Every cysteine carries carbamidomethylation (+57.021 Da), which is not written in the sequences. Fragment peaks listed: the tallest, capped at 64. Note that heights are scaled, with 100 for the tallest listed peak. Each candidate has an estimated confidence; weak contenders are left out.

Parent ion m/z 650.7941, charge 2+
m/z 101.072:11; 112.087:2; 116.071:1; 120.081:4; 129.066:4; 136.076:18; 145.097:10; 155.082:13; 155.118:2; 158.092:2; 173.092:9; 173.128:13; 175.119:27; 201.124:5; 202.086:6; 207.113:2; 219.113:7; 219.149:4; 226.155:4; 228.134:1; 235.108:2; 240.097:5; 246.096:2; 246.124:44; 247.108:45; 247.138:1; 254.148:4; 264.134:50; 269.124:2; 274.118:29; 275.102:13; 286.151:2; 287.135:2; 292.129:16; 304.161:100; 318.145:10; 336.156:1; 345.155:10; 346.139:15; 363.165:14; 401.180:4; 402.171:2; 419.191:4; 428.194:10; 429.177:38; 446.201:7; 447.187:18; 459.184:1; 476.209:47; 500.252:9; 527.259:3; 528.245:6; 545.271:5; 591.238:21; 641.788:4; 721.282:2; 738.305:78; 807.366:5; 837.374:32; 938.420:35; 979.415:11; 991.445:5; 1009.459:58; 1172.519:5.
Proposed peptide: QYATVFDGDER
How sure: 0.99
PTMs: none
Chemical formula: C56H81N15O21
Precursor mass error: +0.4 ppm
Intensity explained: 78%
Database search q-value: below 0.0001
Stretches of unproven order: none
Peak labels:
175.119: y1
304.161: y2
419.191: y3
476.209: y4
591.238: y5
738.305: y6
837.374: y7
938.420: y8
1009.459: y9
1172.519: y10
292.129: b2
363.165: b3
158.092: y1-NH3
286.151: y2-H2O
287.135: y2-NH3
401.180: y3-H2O
459.184: y4-NH3
721.282: y6-NH3
991.445: y9-H2O
274.118: b2-H2O
275.102: b2-NH3
345.155: b3-H2O
346.139: b3-NH3
446.201: b4-H2O
447.187: b4-NH3
545.271: b5-H2O
807.366: b7-H2O
979.415: b9-H2O
101.072: a1
264.134: a2
641.788: parent-H2O²⁺
145.097: int. AT-CO
155.082: int. AT-H2O
173.092: int. AT
173.128: int. TV-CO
201.124: int. TV
207.113: int. YA-CO
235.108: int. YA
318.145: int. YAT-H2O
336.156: int. YAT
112.087: imm(R-NH3)
120.081: imm(F)
136.076: imm(Y)

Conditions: Sample species: Microbacterium sp. Proteins were cut into peptides with trypsin. Acquired on Q Exactive HF.